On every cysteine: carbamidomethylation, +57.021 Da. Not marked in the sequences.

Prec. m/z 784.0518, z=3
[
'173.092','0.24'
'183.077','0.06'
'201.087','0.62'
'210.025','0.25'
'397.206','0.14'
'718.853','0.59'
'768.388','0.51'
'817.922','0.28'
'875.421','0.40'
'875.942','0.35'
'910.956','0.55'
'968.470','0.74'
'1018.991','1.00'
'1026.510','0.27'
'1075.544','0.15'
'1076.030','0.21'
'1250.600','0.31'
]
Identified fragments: 1026.510: y9 | 1250.600: y11 | 718.853: y13²⁺ | 768.388: y14²⁺ | 817.922: y15²⁺ | 910.956: y17²⁺ | 968.470: y18²⁺ | 1018.991: y19²⁺ | 201.087: b2 | 183.077: b2-H2O | 397.206: b4-H2O | 173.092: a2
Best match: EALTDADVVSVSHGAWHGELTR, 90%
Mods: none | Calculated monoisotopic mass: 2349.1349 Da | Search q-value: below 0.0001 | Precursor neutral mass: 2349.134 Da

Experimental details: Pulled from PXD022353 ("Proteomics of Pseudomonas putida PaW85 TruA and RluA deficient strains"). The sample was taken from Pseudomonas putida KT2440. Cells grown in M9 glucose + casamino acids to mid-log (OD580 ~1.0); whole-cell proteome trypsin digested; label-free LC-MS/MS on Agilent 1200 nanoLC with LTQ Orbitrap XL; MaxQuant/Perseus quantification. Conditions of this sample: strain: PaW85 (KT2440 isogenic); material: whole cells; genotype: truA deletion; medium: M9 glucose + casamino acids; time: mid-log phase. Digestion of the proteins employed trypsin. MS instrument: LTQ Orbitrap XL.